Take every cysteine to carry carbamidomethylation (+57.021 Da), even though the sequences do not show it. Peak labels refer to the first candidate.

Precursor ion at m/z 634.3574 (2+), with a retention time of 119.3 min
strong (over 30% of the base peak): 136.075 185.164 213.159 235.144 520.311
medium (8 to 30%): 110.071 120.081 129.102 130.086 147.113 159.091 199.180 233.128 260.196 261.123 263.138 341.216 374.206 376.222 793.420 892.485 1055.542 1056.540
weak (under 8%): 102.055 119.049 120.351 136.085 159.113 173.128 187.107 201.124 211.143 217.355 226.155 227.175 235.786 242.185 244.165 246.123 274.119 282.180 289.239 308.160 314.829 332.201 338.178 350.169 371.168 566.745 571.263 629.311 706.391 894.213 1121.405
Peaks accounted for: 147.113 y1, 260.196 y2, 520.311 y4, 706.391 y5, 793.420 y6, 892.485 y7, 213.159 b2, 376.222 b3, 129.102 y1-H2O, 130.086 y1-NH3, 242.185 y2-H2O, 185.164 a2, 159.113 internal VS-CO, 187.107 internal VS, 233.128 internal PY-CO, 235.144 internal VY-CO, 246.123 internal SW-CO, 261.123 internal PY, 263.138 internal VY, 274.119 internal SW, 350.169 internal YVS, 371.168 internal SWP, 374.206 internal PYL, 136.075 imm(Y), 159.091 imm(W)
Rank 1: IVYVSWPYLK
Match probability: 99%
Chemical formula: C65H94N12O14
Monoisotopic mass: 1266.7012 Da
Precursor mass error: -0.8 ppm
Protein match: 5'-3' exoribonuclease 1 (DASC09_040600, A0AAV5QQC8)
Location: 922-931
Termini: one end was not made by the enzyme
Order not fixed by the main ion series: I1-V2, P7-Y8

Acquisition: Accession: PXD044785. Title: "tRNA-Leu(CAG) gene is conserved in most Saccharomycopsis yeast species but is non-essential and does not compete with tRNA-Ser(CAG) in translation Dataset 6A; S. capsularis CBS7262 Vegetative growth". The specimen is from Saccharomycopsis capsularis. The sample: strain: CBS7262; material: cells; time: vegetative growth, 3 days; medium: YPD agar. enzyme=trypsin. MS instrument: Q Exactive | fragmentation: HCD.